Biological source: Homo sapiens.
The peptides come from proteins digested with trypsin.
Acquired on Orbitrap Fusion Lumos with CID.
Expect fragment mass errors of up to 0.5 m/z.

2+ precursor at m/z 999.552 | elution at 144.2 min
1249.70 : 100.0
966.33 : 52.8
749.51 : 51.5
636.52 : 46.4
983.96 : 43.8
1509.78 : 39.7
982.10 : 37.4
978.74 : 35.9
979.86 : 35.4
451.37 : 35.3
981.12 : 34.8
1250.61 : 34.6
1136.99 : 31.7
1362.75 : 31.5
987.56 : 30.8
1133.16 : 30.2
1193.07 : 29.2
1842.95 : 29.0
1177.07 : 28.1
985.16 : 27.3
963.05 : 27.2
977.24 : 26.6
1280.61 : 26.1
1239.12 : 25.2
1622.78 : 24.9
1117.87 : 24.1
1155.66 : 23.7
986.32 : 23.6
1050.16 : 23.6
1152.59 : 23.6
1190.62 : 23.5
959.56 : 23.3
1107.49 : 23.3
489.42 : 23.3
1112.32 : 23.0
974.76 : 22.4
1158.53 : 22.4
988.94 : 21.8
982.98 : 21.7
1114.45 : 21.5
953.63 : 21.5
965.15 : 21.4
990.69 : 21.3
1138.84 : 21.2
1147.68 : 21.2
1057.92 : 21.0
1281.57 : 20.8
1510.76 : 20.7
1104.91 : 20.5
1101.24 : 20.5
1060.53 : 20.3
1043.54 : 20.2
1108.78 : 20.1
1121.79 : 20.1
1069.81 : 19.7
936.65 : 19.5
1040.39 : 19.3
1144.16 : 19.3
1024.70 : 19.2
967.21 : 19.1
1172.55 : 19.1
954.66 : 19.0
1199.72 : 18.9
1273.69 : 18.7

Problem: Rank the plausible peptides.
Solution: [TMTpro]-AIFLPQAWLAYMNR
Confidence: confident
Next best: nothing close

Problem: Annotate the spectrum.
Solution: b2 489.42; b3 636.52; b4 749.51; y7 953.63; b6 974.76; parent-H2O^2+ 990.69; y9 1152.59; y10 1249.70; y10 isotope 1250.61; y11 1362.75; y12 1509.78; y12 isotope 1510.76; y13 1622.78

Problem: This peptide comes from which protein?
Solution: Focadhesin (FOCAD, Q5VW36), residues 886 to 899.